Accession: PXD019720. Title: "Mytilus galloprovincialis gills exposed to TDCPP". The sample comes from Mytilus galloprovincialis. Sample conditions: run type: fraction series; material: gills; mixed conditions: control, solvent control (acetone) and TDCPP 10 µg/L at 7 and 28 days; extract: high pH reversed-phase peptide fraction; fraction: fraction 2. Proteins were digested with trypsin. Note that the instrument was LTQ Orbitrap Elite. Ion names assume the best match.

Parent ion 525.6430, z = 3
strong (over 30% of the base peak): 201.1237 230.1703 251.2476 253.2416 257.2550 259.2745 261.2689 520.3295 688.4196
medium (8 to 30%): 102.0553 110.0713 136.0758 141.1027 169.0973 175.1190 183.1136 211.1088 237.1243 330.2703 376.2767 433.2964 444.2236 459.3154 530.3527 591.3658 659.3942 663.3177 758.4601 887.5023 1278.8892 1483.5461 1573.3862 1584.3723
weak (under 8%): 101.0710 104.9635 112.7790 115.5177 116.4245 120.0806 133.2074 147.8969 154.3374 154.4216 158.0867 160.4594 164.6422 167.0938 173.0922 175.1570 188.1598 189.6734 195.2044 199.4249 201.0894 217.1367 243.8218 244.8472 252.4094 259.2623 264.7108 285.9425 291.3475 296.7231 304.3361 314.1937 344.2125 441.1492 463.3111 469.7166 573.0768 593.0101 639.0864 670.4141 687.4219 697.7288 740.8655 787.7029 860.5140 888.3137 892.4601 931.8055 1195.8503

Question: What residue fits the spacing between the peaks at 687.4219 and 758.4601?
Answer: Subtraction gives 71.0382, which matches the residue mass of alanine (A) (71.0371).

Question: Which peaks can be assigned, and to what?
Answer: 376.2767: y1 | 433.2964: y2 | 520.3295: y3 | 591.3658: y4 | 688.4196: y5 | 687.4219: b4 | 344.2125: b4++ | 758.4601: b5 | 887.5023: b6 | 670.4141: y5-H2O | 211.1088: b2-H2O | 102.0553: a1 | 201.1237: a2 | 530.3527: internal TK(+229.16)A | 659.3942: internal TK(+229.16)AE | 230.1703: intact tag

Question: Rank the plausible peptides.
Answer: EVTK(+229.16)AEPASGK(+229.16) [99%]

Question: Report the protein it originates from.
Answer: Elongation factor 1-alpha (EF1-alpha, Q6BD10), residues 440 to 450.

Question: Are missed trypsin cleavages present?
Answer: Yes, 1; the enzyme did not cut after K4.

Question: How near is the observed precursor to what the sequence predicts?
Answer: The theoretical m/z is 525.6433, which gives an error of -0.6 ppm.